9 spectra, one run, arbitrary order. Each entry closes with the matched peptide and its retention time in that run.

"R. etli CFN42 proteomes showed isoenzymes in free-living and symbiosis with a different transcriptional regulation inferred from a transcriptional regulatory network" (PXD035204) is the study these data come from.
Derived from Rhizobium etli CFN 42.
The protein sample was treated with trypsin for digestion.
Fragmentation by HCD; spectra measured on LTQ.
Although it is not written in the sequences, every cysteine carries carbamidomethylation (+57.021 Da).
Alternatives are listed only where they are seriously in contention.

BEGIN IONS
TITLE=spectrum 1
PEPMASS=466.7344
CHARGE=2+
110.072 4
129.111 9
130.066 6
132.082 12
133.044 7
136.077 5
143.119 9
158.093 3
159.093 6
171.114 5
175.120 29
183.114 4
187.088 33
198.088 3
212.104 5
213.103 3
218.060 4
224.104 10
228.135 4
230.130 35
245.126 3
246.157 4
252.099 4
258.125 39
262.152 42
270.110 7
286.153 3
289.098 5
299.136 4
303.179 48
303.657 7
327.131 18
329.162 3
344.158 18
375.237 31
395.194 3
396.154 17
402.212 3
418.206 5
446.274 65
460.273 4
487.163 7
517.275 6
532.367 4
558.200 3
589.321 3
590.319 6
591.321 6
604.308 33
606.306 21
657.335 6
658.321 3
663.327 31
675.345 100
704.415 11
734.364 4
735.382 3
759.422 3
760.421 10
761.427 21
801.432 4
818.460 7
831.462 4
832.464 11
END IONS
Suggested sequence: AWASVDQR
Estimated confidence: 99%
Other candidates: none found
Annotated peaks:
158.093: y(1)-NH3+
159.093: Imm-W
175.120: y(1)+
230.130: a(2)+
258.125: b(2)+
286.153: y(2)-NH3+
303.179: y(2)+
329.162: b(3)+
418.206: y(3)+
517.275: y(4)+
604.308: y(5)+
657.335: y(6)-H2O+
658.321: y(6)-NH3+
675.345: y(6)+
RT (min): 48.7

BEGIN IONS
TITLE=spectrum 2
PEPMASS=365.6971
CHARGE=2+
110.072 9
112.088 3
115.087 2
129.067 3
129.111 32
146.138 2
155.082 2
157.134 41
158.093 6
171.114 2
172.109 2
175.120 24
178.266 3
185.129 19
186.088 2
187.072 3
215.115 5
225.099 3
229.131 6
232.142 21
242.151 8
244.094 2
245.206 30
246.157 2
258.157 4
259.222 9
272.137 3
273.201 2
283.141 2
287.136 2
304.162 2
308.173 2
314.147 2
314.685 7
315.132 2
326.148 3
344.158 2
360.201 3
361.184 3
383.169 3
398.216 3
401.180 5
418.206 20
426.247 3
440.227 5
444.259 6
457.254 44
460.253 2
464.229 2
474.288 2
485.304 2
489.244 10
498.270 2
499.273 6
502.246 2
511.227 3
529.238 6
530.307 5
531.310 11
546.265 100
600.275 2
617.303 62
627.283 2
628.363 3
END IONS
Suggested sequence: LAGAGEGR
Estimated confidence: 99%
Other candidates: none found
Annotated peaks:
112.088: Imm-R-NH3
129.067: internal AG
157.134: a(2)+
158.093: y(1)-NH3+
175.120: y(1)+
185.129: b(2)+
186.088: internal GAG
187.072: internal GE
215.115: y(2)-NH3+
232.142: y(2)+
242.151: b(3)+
244.094: internal GEG
315.132: internal GAGE
344.158: y(3)-NH3+
361.184: y(3)+
401.180: y(4)-NH3+
418.206: y(4)+
489.244: y(5)+
529.238: y(6)-NH3+
546.265: y(6)+
600.275: y(7)-NH3+
617.303: y(7)+
RT (min): 27.4

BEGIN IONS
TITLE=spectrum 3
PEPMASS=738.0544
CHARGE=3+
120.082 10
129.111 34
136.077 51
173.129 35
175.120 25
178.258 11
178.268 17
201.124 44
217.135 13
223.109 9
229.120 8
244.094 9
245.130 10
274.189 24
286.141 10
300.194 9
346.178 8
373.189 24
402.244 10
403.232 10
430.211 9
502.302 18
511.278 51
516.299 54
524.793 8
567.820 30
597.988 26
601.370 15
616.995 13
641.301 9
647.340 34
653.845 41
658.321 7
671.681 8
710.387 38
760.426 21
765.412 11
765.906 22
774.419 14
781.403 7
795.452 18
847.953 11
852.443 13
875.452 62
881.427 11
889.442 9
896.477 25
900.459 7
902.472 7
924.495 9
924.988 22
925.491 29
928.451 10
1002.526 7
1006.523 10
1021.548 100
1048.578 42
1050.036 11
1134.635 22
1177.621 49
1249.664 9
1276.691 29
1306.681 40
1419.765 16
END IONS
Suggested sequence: ISYGPFQLGDLPEGHVVEVR
Estimated confidence: 99%
Other candidates: none found
Annotated peaks:
120.082: Imm-F
136.077: Imm-Y
173.129: a(2)+
175.120: y(1)+
201.124: b(2)+
217.135: internal PF-CO
229.120: internal DL
245.130: internal PF
274.189: y(2)+
286.141: internal LGD
346.178: b(3)-H2O+
373.189: internal PFQ
403.232: y(3)+
430.211: internal GPFQ
502.302: y(4)+
511.278: y(9)++
567.820: y(10)++
601.370: y(5)+
616.995: y(17)+++
653.845: y(12)++
658.321: internal PFQLGD
710.387: y(13)++
765.412: y(14)-H2O++
765.906: y(14)-NH3++
774.419: y(14)++
795.452: y(7)+
847.953: y(15)++
889.442: b(8)-NH3+
896.477: y(16)++
924.495: y(8)+
924.988: y(17)++
925.491: y(17)++ isotope
1006.523: y(18)++
1021.548: y(9)+
1050.036: y(19)++
1134.635: y(10)+
1249.664: y(11)+
1306.681: y(12)+
1419.765: y(13)+
RT (min): 153.0

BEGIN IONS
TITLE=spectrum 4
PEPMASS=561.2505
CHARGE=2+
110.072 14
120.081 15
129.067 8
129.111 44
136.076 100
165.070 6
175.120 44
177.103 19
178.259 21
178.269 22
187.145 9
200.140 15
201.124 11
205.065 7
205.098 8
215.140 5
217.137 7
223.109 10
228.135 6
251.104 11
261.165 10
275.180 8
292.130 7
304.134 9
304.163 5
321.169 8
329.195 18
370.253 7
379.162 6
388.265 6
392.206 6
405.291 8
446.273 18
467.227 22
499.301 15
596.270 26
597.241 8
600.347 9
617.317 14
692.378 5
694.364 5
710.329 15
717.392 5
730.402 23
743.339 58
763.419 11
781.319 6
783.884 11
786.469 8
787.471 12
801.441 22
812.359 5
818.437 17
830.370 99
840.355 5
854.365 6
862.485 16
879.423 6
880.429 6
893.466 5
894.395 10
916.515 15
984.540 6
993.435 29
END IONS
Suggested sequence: GAYSFEYER
Estimated confidence: 99%
Other candidates: none found
Annotated peaks:
120.081: Imm-F
129.067: b(2)+
136.076: Imm-Y
175.120: y(1)+
223.109: internal YS-CO
251.104: internal YS
292.130: b(3)+
304.163: y(2)+
379.162: b(4)+
467.227: y(3)+
596.270: y(4)+
743.339: y(5)+
812.359: y(6)-H2O+
830.370: y(6)+
993.435: y(7)+
RT (min): 75.7

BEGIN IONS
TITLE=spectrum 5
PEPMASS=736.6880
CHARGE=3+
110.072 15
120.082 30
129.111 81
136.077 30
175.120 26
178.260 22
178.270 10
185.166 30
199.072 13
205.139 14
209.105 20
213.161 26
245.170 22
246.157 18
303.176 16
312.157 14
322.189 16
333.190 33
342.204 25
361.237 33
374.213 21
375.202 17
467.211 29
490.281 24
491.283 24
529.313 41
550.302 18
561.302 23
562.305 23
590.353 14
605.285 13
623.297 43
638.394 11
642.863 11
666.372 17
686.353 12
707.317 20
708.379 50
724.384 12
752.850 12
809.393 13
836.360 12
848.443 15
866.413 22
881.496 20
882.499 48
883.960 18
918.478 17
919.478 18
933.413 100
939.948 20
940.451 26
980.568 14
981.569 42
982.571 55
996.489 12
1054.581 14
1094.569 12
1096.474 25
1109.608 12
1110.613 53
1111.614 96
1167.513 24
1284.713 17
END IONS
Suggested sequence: ESLFNILSHAYPECVDGTR
Estimated confidence: 99%
Other candidates: none found
Annotated peaks:
110.072: Imm-H
120.082: Imm-F
136.077: Imm-Y
175.120: y(1)+
199.072: b(2)-H2O+
312.157: b(3)-H2O+
333.190: y(3)+
375.202: internal LFN
467.211: y(8)++
686.353: b(6)-H2O+
707.317: y(6)+
752.850: y(13)++
809.393: y(14)++
836.360: y(7)+
866.413: y(15)++
933.413: y(8)+
939.948: y(16)++
940.451: y(16)++ isotope
996.489: y(17)++
1094.569: b(10)-H2O+
1096.474: y(9)+
1167.513: y(10)+
RT (min): 158.3

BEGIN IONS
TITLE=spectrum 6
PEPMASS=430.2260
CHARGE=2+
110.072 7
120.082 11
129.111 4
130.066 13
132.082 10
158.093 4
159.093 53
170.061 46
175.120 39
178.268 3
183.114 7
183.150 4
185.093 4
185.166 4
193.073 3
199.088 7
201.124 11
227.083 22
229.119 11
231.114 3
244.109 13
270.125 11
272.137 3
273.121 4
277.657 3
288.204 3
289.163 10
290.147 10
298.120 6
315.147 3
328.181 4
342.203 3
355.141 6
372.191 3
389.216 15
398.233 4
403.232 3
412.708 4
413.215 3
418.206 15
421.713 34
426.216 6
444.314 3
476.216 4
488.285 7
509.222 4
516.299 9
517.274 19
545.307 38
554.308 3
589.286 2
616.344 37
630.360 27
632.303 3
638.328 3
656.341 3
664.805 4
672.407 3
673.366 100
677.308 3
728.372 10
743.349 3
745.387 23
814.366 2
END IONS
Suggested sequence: WGAGVVDR
Estimated confidence: 99%
Other candidates: none found
Annotated peaks:
158.093: y(1)-NH3+
159.093: Imm-W
175.120: y(1)+
244.109: b(2)+
272.137: y(2)-H2O+
273.121: y(2)-NH3+
290.147: y(2)+
315.147: b(3)+
328.181: y(7)-H2O++
372.191: y(3)-NH3+
389.216: y(3)+
421.713: parent-NH3++
488.285: y(4)+
545.307: y(5)+
616.344: y(6)+
656.341: y(7)-NH3+
673.366: y(7)+
Likely co-fragmented peptide: LDLVENR (2+), giving b(2)+ 229.119, y(2)+ 289.163, b(3)+ 342.203, y(3)+ 418.206, y(4)+ 517.274, y(5)+ 630.360, y(6)+ 745.387
RT (min): 61.2

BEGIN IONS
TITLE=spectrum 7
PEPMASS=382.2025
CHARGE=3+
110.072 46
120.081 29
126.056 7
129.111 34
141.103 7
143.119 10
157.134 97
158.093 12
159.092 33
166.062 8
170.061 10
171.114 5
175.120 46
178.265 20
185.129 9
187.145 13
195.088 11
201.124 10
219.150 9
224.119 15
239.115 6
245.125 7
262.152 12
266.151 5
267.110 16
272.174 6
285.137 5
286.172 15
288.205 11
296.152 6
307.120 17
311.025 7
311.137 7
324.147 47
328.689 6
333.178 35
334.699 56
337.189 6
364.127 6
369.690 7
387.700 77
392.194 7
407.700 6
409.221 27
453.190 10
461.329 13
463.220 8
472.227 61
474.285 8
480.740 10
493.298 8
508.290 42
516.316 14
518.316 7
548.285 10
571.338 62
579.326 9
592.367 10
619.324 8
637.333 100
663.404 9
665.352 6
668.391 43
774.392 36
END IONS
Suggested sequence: AIWHEVFSR
Estimated confidence: 99%
Other candidates: none found
Annotated peaks:
110.072: Imm-H
120.081: Imm-F
157.134: a(2)+
158.093: y(1)-NH3+
159.092: Imm-W
175.120: y(1)+
185.129: b(2)+
239.115: internal HE-CO
245.125: y(2)-NH3+
262.152: y(2)+
267.110: internal HE
296.152: internal WH-CO
324.147: internal WH
387.700: y(6)++
392.194: y(3)-NH3+
409.221: y(3)+
453.190: internal WHE
463.220: internal EVFS
472.227: y(7)-NH3++
480.740: y(7)++
508.290: y(4)+
619.324: y(5)-H2O+
637.333: y(5)+
774.392: y(6)+
RT (min): 88.5

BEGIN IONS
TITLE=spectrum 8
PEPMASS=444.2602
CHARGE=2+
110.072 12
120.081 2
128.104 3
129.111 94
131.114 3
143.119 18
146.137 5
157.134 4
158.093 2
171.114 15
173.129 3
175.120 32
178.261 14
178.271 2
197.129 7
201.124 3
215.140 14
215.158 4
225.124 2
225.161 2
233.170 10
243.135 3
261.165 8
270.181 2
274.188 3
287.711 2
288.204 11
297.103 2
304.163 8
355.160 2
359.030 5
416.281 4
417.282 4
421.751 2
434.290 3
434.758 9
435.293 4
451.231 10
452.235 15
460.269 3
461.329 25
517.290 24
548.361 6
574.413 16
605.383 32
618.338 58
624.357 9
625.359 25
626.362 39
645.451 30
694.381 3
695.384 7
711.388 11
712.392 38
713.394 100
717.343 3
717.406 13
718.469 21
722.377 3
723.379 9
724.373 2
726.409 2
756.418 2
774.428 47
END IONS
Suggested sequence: LGVTGWVR
Estimated confidence: 99%
Other candidates: none found
Annotated peaks:
143.119: a(2)+
158.093: y(1)-NH3+
171.114: b(2)+
175.120: y(1)+
270.181: b(3)+
274.188: y(2)+
460.269: y(3)+
517.290: y(4)+
618.338: y(5)+
695.384: b(7)-H2O+
713.394: b(7)+
717.406: y(6)+
756.418: y(7)-H2O+
774.428: y(7)+
RT (min): 95.7

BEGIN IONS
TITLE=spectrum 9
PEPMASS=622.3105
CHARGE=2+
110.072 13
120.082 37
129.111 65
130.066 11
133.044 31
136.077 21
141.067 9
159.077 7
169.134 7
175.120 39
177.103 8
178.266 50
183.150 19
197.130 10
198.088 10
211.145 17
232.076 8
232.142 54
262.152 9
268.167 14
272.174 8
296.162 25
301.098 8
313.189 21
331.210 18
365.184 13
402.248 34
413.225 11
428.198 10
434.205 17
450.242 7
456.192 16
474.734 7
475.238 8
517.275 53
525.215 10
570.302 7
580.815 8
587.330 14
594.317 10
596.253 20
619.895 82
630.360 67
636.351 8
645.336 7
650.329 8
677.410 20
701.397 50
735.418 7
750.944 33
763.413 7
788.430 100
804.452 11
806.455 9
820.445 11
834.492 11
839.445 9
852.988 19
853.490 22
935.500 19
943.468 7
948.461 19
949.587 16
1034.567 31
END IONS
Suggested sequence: [Gln->pyro-Glu]-QLACSALDAVGR
Estimated confidence: 99%
Other candidates: none found
Annotated peaks:
133.044: Imm-C(cam)
141.067: internal SA-H2O
159.077: internal SA
175.120: y(1)+
197.130: a(2)+
232.076: internal AC
232.142: y(2)+
268.167: a(3)+
296.162: b(3)+
331.210: y(3)+
402.248: y(4)+
428.198: a(4)+
456.192: b(4)+
474.734: y(9)++
475.238: y(9)++ isotope
517.275: y(5)+
525.215: b(5)-H2O+
596.253: b(6)-H2O+
630.360: y(6)+
701.397: y(7)+
788.430: y(8)+
948.461: y(9)+
RT (min): 142.0